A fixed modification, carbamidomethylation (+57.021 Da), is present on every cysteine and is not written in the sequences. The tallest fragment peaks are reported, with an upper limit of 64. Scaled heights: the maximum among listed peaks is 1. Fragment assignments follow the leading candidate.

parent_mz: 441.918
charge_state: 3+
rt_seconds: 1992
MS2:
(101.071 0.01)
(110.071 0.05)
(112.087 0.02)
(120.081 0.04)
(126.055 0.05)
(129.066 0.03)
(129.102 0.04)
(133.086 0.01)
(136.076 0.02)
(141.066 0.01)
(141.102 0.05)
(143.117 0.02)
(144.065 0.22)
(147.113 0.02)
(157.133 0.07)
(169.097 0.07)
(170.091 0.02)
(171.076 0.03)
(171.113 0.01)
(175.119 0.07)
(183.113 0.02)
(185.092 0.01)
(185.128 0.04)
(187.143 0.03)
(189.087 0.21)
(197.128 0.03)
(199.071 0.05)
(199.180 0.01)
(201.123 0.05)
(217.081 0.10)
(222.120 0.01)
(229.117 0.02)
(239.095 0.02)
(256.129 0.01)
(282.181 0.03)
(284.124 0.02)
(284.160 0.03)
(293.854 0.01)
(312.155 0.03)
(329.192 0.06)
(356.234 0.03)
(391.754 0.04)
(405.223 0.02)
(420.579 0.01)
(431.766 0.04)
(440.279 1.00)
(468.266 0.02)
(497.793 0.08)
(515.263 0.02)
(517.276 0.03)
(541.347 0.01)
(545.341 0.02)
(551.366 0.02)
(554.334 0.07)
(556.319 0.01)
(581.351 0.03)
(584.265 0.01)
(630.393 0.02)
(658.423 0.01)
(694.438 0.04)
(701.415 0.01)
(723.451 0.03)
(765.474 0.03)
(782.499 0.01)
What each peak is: y1 at 175.119, y3 at 329.192, y6 2+ at 356.234, y7 at 782.499, y7 2+ at 391.754, y8 2+ at 440.279, y9 2+ at 497.793, y10 2+ at 554.334, b2 at 217.081, y4-NH3 at 468.266, y5-NH3 at 581.351, y6-NH3 at 694.438, y7-NH3 at 765.474, y8-NH3 2+ at 431.766, b2-H2O at 199.071, b3-H2O at 312.155, a2 at 189.087, internal PA-CO at 141.102, internal AL-CO at 157.133, internal PA at 169.097, internal AL at 185.128, internal LD-CO at 201.123, internal LD at 229.117, internal PAL at 282.181, internal DPA at 284.124, internal PALLR at 551.366, imm(R-NH3) at 112.087
First choice: DTLDPALLRPGR, probability 99%
Molecular formula: C57H98N18O18; Bond coverage: 7 of 11

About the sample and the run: Species sampled: Homo sapiens. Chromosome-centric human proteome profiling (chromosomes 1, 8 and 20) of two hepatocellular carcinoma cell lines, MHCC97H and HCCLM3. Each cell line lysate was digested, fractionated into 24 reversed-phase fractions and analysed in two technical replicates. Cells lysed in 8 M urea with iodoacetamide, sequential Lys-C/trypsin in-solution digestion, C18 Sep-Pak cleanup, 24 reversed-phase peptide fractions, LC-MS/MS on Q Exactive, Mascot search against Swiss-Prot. Conditions of this sample: run type: fraction series; strain: HCCLM3; material: cells; health: hepatocellular carcinoma; method: Q Exactive, data-dependent LC-MS/MS. The method of fragmentation was HCD.